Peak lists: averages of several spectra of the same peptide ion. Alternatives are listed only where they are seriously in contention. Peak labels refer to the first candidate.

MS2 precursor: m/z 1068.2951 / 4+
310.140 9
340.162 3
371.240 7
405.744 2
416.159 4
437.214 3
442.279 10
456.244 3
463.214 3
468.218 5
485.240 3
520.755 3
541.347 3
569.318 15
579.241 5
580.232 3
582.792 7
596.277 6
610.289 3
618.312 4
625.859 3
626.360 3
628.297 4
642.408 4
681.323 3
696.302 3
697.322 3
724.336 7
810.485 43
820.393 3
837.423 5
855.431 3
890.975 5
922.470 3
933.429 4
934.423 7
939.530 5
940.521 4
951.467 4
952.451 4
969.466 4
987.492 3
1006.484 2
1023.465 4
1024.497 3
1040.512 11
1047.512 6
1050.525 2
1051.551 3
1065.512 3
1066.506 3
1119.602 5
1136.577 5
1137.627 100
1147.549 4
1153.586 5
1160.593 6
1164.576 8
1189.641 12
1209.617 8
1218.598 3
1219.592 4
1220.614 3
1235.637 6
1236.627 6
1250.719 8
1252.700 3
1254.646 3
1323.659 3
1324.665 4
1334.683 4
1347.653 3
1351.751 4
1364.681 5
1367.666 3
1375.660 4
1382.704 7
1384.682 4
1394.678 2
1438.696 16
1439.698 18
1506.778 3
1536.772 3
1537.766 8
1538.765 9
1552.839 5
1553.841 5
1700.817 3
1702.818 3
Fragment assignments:
| m/z | ion |
|---|---|
| 371.240 | y3 |
| 405.744 | y8++ |
| 442.279 | y4 |
| 456.244 | b4 |
| 485.240 | int QQLN[+0.9840] |
| 541.347 | y5 |
| 569.318 | y11++ |
| 610.289 | b6-H2O |
| 625.859 | y12++ |
| 626.360 | y12++ isotope |
| 628.297 | b6 |
| 642.408 | y6 |
| 810.485 | y8 |
| 837.423 | b8-H2O |
| 855.431 | b8 |
| 939.530 | y9 |
| 940.521 | y9 isotope |
| 951.467 | b9-H2O |
| 952.451 | b9-NH3 |
| 969.466 | b9 |
| 1023.465 | b10-NH3 |
| 1040.512 | b10 |
| 1119.602 | y11-H2O |
| 1136.577 | b11-NH3 |
| 1137.627 | y11 |
| 1153.586 | b11 |
| 1236.627 | b12-H2O |
| 1250.719 | y12 |
| 1254.646 | b12 |
| 1323.659 | y25-NH3++ |
| 1351.751 | y13 |
| 1364.681 | b13-H2O |
| 1382.704 | b13 |
| 1552.839 | y15 |
| 1553.841 | y15 isotope |
Ranking:
#1 VEVQGDLNNALTQPQN[+0.9840]QQQLN[+0.9840]NVAVNSTLPTEPATVAPVR 20%
#2 VEVQGDLNNALTQPQN[+0.9840]QQQLNN[+0.9840]VAVNSTLPTEPATVAPVR 15%
#3 VEVQGDLNNALTQPQNQQQLN[+0.9840]N[+0.9840]VAVNSTLPTEPATVAPVR 15%
#4 VEVQGDLNNALTQPQN[+0.9840]QQQLNNVAVN[+0.9840]STLPTEPATVAPVR 10%

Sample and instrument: This one is from Escherichia coli. The spectra were recorded with HCD fragmentation.